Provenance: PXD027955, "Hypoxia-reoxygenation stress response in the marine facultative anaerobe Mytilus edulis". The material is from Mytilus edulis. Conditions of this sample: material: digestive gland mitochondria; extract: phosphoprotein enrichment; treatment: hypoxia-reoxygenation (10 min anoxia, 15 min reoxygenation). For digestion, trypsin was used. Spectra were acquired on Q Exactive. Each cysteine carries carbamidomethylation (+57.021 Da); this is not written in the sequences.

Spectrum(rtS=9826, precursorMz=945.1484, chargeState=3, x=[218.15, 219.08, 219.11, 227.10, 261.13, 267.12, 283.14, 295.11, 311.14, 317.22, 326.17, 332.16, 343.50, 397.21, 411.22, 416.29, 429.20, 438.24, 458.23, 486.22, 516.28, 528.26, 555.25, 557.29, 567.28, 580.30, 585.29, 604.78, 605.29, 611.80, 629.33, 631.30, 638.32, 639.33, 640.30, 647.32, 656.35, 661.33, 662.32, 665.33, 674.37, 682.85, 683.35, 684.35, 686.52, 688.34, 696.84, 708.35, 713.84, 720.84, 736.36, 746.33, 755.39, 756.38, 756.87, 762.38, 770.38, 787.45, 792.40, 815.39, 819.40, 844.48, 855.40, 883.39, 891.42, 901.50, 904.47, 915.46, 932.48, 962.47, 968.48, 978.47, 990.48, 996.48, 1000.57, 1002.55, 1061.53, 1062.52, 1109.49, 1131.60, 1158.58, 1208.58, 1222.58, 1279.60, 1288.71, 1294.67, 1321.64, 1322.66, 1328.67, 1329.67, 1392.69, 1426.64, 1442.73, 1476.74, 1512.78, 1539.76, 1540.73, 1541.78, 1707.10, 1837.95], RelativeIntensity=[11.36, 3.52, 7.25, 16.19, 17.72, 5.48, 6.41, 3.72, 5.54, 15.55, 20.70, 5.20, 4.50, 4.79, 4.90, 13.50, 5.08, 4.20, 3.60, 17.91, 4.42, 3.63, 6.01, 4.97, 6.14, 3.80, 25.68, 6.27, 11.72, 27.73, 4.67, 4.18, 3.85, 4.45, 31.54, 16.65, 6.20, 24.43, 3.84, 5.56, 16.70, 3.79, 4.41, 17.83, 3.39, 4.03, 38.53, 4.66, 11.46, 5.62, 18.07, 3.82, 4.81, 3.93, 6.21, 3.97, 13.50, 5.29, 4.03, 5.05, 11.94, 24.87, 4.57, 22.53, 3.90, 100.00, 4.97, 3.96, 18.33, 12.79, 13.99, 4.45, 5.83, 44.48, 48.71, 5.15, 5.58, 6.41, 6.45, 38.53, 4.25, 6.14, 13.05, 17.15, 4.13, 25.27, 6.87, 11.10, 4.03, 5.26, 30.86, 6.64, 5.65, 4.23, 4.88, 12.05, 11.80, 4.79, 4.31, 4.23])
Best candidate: IM[Oxidation]AGELDHLPEVAFYMVGGIEEVVAK [90%]
PTMs: oxidation on M2; Calculated monoisotopic mass: 2832.4078 Da; Intensity explained: 62%; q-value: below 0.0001; Species: Mytilus edulis; Residues whose order the peaks leave open: I1-M2, G4-E5, P10-E11, A25-K26
Peaks accounted for: 218.15 is y2; 317.22 is y3; 416.29 is y4; 674.37 is y6; 787.45 is y7; 844.48 is y8; 901.50 is y9; 1000.57 is y10; 1131.60 is y11; 1294.67 is y12; 1512.78 is y14; 1837.95 is y17; 1158.58 is y21²⁺; 261.13 is b2; 332.16 is b3; 631.30 is b6; 746.33 is b7; 883.39 is b8; 996.48 is b9; 1222.58 is b11; 611.80 is b11²⁺; 1321.64 is b12; 661.33 is b12²⁺; 1392.69 is b13; 696.84 is b13²⁺; 1539.76 is b14; 770.38 is b14²⁺; 656.35 is y6-H2O; 639.33 is y12-NH3²⁺; 819.40 is b8-CH4SO; 932.48 is b9-CH4SO; 978.47 is b9-H2O; 855.40 is a8; 219.08 is internal M[Oxidation]A; 219.11 is internal AF; 227.10 is internal PE; 267.12 is internal YM-CO; 283.14 is internal FY-CO; 295.11 is internal YM; 311.14 is internal FY; 326.17 is internal PEV; 429.20 is internal GIEE